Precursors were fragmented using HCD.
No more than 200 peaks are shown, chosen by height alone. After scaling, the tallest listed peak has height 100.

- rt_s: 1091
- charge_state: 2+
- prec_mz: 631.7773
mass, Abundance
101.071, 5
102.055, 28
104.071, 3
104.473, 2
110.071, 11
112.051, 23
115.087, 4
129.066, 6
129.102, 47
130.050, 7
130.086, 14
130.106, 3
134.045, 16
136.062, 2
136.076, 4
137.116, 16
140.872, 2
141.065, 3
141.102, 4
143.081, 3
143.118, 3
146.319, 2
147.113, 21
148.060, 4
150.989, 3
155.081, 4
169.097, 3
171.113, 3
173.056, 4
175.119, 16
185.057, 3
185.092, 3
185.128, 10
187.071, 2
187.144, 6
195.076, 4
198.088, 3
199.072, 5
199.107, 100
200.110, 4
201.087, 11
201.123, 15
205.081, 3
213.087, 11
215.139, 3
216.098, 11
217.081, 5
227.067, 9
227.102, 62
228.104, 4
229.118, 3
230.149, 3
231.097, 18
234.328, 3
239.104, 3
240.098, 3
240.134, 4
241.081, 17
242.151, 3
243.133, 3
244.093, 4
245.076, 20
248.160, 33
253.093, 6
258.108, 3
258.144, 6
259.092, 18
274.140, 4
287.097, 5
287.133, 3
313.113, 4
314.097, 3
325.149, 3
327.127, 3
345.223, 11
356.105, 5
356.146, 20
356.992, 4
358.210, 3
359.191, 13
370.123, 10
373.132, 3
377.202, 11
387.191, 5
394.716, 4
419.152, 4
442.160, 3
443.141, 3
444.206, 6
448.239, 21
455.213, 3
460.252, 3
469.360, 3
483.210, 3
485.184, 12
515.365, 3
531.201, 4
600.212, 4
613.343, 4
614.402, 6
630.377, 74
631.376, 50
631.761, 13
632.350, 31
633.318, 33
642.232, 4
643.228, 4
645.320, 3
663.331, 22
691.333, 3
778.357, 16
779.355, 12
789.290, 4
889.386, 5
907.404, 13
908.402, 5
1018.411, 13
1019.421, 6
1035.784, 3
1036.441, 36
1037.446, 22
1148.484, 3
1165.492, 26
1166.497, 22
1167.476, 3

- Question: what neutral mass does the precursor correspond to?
  1261.540 Da, from (m/z − 1.00728) × 2.

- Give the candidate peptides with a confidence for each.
  1. PEEEDSQAETK, firm

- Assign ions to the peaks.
  imm. Q at 101.071; imm. E at 102.055; y1-18 at 129.102; y1-17 at 130.086; y1-18 isotope at 130.106; y1 at 147.113; SQ-18 internal at 198.088; a2 at 199.107; a2 isotope at 200.110; AE internal at 201.087; ET-18 internal at 213.087; SQ internal at 216.098; ED-28 internal at 217.081; ED-18 internal at 227.067; b2 at 227.102; b2 isotope at 228.104; y2-18 at 230.149; ET internal at 231.097; EE-18 internal at 241.081; ED internal at 245.076; y2 at 248.160; EE internal at 259.092; SQA internal at 287.133; b3 at 356.146; y3-18 at 359.191; y3 at 377.202; y4 at 448.239; b4 at 485.184; b5 at 600.212; y6-18 at 645.320; y6 at 663.331; y7 at 778.357; y7 isotope at 779.355; y8-18 at 889.386; y8 at 907.404; y8 isotope at 908.402; y9 at 1036.441; y9 isotope at 1037.446; y10 at 1165.492; y10 isotope at 1166.497